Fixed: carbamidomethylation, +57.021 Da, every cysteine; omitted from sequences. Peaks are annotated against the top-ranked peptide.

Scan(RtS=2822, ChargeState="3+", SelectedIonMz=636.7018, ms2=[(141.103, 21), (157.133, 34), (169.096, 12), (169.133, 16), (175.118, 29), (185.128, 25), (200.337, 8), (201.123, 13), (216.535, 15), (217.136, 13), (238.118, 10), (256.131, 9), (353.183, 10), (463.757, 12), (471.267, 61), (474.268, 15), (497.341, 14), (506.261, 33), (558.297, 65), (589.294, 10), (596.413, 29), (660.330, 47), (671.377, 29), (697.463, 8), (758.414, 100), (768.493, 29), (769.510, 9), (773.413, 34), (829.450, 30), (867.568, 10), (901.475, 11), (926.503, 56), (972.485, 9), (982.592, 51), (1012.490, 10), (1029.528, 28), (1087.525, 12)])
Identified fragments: [(141.103, "int(PA-CO)"), (157.133, "int(AL-CO)"), (169.096, "int(PA)"), (175.118, "y1"), (185.128, "int(AL)"), (201.123, "int(VT)"), (463.757, "y9²⁺"), (471.267, "y4"), (497.341, "b5"), (558.297, "y5"), (596.413, "b6"), (671.377, "y6"), (697.463, "b7"), (758.414, "y7"), (768.493, "b8"), (829.450, "y8"), (867.568, "b9"), (926.503, "y9"), (982.592, "b10")]
Peptide matches:
- KALALVTAVDPASLSPQAR: 0.99
Monoisotopic mass: 1907.0840 Da
Mass error: -0.2 ppm
Share of listed intensity explained: 68%
Cleavages seen: 12 of 18
Measured neutral mass: 1907.084 Da
Order taken from the database: K1-L5, P16-A18

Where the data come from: The sample: organism: biofilm bacterial community (Sphingomonas, Caulobacter, Acidovorax); material: biofilm scraped from pool wall; setting: storage pool for radioactive materials in a nuclear facility. The peptides result from digestion with trypsin. Measurements were performed with Q Exactive HF as the instrument.